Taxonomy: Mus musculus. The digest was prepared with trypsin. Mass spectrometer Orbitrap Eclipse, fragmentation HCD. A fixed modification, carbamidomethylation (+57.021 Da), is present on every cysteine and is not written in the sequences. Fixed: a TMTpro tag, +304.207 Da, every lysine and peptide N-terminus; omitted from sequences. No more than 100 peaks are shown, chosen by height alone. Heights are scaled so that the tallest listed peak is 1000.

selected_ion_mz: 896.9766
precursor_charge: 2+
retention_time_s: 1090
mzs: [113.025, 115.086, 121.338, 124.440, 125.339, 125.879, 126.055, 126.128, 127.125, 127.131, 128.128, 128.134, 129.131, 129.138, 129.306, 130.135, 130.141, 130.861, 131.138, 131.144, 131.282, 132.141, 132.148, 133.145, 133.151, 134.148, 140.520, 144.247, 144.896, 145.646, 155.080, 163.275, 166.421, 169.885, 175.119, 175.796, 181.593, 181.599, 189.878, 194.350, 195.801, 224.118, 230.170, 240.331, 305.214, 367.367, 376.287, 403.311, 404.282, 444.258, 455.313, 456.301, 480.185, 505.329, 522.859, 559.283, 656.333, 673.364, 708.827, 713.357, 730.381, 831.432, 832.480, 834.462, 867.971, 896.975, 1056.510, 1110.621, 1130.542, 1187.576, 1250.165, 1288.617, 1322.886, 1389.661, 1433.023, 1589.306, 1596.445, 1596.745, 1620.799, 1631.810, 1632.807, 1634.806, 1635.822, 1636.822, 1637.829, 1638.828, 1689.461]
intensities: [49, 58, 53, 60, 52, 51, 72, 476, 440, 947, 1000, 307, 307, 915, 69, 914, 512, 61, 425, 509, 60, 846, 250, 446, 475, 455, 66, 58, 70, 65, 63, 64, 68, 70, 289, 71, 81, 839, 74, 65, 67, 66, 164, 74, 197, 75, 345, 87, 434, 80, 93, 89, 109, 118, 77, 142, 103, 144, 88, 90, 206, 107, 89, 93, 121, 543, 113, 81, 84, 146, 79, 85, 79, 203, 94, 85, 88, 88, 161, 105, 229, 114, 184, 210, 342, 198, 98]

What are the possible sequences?
VTTGGNQTGPNSSIR
Confidence in the match: almost certain

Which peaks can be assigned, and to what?
* 128.128 = reporter ion
* 127.131 = reporter ion
* 129.138 = reporter ion
* 130.135 = reporter ion
* 132.141 = reporter ion
* 896.975 = precursor^2
* 130.141 = reporter ion
* 131.144 = reporter ion
* 126.128 = reporter ion
* 133.151 = reporter ion
* 134.148 = reporter ion
* 133.145 = reporter ion
* 127.125 = reporter ion
* 404.282 = b1
* 131.138 = reporter ion
* 376.287 = a1
* 129.131 = reporter ion
* 128.134 = reporter ion
* 175.119 = y1
* 132.148 = reporter ion
* 730.381 = y7
* 1389.661 = y14
* 305.214 = intact tag
* 1187.576 = y12
* 673.364 = y6
* 559.283 = y5-NH3
* 505.329 = b2
* 1056.510 = y10-NH3
* 831.432 = y8
* 656.333 = y6-NH3
* 834.462 = b6
* 713.357 = y7-NH3
* 1288.617 = y13
* 1130.542 = y11
* 444.258 = y4-H2O